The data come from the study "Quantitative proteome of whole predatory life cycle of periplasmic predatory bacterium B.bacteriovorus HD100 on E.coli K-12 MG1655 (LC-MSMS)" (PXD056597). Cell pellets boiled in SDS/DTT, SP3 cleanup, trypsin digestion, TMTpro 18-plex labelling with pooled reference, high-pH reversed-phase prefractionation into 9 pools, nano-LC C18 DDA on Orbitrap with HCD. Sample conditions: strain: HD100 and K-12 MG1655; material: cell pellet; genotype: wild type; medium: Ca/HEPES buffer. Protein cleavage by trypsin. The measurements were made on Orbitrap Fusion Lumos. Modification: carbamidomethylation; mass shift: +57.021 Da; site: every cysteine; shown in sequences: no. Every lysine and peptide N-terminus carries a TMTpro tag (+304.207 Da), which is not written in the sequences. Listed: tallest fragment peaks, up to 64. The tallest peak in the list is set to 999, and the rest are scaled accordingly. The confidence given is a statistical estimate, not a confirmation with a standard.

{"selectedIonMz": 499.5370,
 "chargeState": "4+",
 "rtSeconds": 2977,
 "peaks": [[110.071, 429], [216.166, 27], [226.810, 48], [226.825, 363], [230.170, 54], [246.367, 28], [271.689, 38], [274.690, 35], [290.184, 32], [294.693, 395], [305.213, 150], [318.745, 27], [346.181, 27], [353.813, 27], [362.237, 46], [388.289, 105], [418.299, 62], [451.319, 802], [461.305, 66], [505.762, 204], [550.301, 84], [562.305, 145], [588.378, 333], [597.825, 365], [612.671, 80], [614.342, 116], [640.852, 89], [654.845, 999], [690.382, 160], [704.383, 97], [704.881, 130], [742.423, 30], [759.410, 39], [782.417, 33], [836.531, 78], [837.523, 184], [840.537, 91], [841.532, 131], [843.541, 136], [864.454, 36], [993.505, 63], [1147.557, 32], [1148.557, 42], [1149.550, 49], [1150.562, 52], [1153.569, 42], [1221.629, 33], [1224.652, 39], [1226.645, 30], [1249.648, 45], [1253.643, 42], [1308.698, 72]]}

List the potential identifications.
GFSREEIANVHK, 99%

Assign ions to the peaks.
110.071 is imm. H, 294.693 is y2^2, 305.213 is cleaved tag, 362.237 is b1, 451.319 is y1, 505.762 is b6^2, 562.305 is b7^2, 588.378 is y2, 597.825 is b8^2, 654.845 is b9^2, 704.383 is b10^2, 704.881 is b10^2 isotope, 864.454 is b5-NH3, 993.505 is b6-NH3, 1308.698 is b9